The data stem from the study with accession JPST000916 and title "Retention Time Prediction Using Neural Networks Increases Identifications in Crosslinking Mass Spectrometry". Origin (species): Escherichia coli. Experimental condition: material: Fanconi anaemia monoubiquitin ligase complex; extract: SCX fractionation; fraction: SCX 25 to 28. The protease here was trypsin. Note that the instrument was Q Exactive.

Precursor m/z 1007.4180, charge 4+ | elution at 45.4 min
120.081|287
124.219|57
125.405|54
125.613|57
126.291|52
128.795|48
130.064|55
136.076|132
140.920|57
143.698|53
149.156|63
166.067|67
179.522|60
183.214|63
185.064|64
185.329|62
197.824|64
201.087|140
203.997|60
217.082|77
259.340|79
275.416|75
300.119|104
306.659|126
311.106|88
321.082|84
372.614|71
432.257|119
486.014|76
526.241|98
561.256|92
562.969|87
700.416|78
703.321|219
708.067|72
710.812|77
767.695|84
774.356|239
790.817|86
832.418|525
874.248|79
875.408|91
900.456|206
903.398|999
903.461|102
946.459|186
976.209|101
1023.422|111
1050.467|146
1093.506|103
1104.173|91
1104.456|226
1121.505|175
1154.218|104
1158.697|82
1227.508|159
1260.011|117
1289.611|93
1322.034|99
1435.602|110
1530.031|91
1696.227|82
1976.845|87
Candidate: RVDTC[+57.0215]AAEFATDTAYM[+15.9949]YSTYEEEC[+57.0215]EANPSTDREK
Chance of being right: 0.90
Modifications: carbamidomethylation on C5, oxidation on M16 and carbamidomethylation on C24 | Molecular formula: C166H248N44O67S3 | Calculated monoisotopic mass: 4025.6514 Da | Explained intensity: 52% | Cleavages seen: 10 of 33 | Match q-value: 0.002 | From protein: Carbamoyl phosphate synthase large chain (carB, P63737) | Measured neutral mass: 4025.643 Da | Order not shown by the fragments: R1-A6, T11-M16, Y17-E22, E23-A26, P28-D31, R32-K34
Ion assignments: 120.08 b2-NH3++; 136.08 Y immonium; 201.09 internal AE; 217.08 internal DT; 311.11 internal YM[+15.9949]; 432.26 y3; 561.26 b10++; 703.32 b6; 710.81 b13-H2O++; 774.36 b7; 832.42 y7; 875.41 a8; 903.40 b8; 946.46 y8; 1050.47 b9; 1093.51 a10; 1104.46 y18++; 1121.51 b10; 1435.60 y12